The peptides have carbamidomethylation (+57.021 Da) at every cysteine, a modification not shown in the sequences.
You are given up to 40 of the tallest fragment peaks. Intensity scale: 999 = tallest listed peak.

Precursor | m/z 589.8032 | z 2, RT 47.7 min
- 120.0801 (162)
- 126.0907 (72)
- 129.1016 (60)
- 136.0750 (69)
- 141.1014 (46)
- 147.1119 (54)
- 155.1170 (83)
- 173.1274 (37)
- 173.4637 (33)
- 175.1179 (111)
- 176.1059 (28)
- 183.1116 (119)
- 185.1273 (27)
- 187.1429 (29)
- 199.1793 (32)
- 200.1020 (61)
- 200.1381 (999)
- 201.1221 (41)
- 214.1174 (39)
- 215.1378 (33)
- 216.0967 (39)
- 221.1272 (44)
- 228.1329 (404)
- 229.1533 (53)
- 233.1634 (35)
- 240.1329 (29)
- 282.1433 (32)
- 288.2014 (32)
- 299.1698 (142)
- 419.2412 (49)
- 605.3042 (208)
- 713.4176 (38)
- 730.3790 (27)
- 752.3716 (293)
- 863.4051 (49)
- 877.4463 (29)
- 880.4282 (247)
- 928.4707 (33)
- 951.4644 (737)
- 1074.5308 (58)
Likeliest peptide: NIAQFGEMIR (99%)
Chemical formula: C51H83N15O15S; Backbone bonds with an ion: 7 of 9; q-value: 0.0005; Observed mass: 1177.592 Da
Marked peaks:
mz,ion
175.1179,y1
288.2014,y2
419.2412,y3
605.3042,y5
752.3716,y6
880.4282,y7
951.4644,y8
228.1329,b2
299.1698,b3
863.4051,y7-NH3
282.1433,b3-NH3
200.1381,a2
185.1273,int IA
200.1020,int AQ
120.0801,imm. F

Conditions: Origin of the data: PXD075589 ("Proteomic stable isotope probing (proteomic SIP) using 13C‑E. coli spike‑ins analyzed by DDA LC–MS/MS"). The sample: organism: mouse gut microbiome with Escherichia coli spike-in; material: feces peptides spiked with E. coli peptides; treatment: 13C-labeled E. coli peptide spike-in; dose: 50 atom% 13C. The peptides come from proteins digested with trypsin. Tandem mass spectra were obtained on Orbitrap Fusion by means of HCD fragmentation.